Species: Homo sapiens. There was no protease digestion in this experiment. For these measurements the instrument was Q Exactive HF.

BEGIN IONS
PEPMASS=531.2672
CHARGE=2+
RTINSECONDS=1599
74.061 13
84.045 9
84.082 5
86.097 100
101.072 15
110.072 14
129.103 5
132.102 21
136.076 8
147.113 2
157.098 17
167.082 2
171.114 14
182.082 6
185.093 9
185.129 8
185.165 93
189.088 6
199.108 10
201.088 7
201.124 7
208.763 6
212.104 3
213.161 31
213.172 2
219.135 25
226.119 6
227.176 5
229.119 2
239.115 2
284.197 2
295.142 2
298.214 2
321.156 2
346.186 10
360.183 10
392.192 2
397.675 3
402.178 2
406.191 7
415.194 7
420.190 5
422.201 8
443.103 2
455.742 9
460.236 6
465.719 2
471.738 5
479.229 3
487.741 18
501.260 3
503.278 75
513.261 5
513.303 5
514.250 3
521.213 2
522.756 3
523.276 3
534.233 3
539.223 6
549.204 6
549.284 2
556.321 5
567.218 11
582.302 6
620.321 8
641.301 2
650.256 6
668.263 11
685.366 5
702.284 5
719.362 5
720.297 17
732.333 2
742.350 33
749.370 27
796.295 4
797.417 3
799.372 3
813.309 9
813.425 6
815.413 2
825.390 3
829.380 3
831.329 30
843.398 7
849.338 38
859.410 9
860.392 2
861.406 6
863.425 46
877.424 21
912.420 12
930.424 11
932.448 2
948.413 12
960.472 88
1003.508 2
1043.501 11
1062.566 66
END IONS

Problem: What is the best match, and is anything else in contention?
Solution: TPNSRGETSL
Match probability: 99%
Also possible: n/a

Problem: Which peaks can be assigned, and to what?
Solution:
  74.061 a1
  84.045 Imm-E-H2O
  86.097 Imm-L/I
  132.102 y1
  171.114 a2
  199.108 b2
  201.124 y2-H2O
  219.135 y2
  295.142 b3-H2O
  422.201 b8²⁺
  465.719 b9²⁺
  471.738 y9-H2O²⁺
  522.756 precursor-NH3²⁺
  641.301 int(PNSRGE)
  742.350 b7
  825.390 b8-H2O
  843.398 b8
  863.425 y8
  912.420 b9-H2O
  930.424 b9
  960.472 y9

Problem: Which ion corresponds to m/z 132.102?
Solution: The peak at m/z 132.102 is y1: the last residue (L), charge 1+.

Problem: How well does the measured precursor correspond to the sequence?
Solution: Compared with the calculated m/z (531.2647), the error amounts to +4.7 ppm.

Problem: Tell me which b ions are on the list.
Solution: b2, b7, b8 and b9.

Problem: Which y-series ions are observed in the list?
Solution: y1, y2, y8 and y9.